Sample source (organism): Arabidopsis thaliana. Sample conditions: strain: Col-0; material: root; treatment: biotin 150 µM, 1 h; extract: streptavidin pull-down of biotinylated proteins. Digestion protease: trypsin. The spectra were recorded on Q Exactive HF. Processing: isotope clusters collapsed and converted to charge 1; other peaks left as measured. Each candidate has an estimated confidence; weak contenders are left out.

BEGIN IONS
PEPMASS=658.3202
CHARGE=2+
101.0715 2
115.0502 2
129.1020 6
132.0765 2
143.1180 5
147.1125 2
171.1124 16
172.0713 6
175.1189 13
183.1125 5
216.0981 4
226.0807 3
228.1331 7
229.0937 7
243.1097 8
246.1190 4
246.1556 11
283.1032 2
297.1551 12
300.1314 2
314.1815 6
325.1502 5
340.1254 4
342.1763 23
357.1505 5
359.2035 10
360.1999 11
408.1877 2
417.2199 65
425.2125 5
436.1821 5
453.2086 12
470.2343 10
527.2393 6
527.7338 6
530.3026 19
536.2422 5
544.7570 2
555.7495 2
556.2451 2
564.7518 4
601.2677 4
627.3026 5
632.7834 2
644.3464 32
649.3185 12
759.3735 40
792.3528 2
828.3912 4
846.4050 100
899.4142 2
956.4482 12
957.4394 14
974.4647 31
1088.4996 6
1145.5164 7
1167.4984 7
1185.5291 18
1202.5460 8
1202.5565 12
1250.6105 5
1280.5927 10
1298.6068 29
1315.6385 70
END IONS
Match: LGGNQSDNLGNAR (0.99)
Modified residues: none | Formula: C51H86N20O21 | Monoisotopic mass: 1314.6276 Da | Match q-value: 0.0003 | Precursor neutral mass: 1314.626 Da
Ion assignments:
- 175.1189: y1
- 246.1556: y2
- 360.1999: y3
- 417.2199: y4
- 530.3026: y5
- 644.3464: y6
- 759.3735: y7
- 846.4050: y8
- 974.4647: y9
- 1088.4996: y10
- 544.7570: y10^2
- 1202.5460: y12
- 171.1124: b2
- 228.1331: b3
- 342.1763: b4
- 470.2343: b5
- 899.4142: b9
- 956.4482: b10
- 828.3912: y8-18
- 957.4394: y9-17
- 536.2422: y10-17^2
- 564.7518: y11-17^2
- 1185.5291: y12-17
- 325.1502: b4-17
- 453.2086: b5-17
- 143.1180: a2
- 314.1815: a4
- 649.3185: prec-18^2
- 1315.6385: prec
- 115.0502: int. GG
- 172.0713: int. GN
- 216.0981: int. QS
- 229.0937: int. GGN
- 243.1097: int. NQ
- 300.1314: int. GNQ
- 357.1505: int. GGNQ
- 101.0715: immonium Q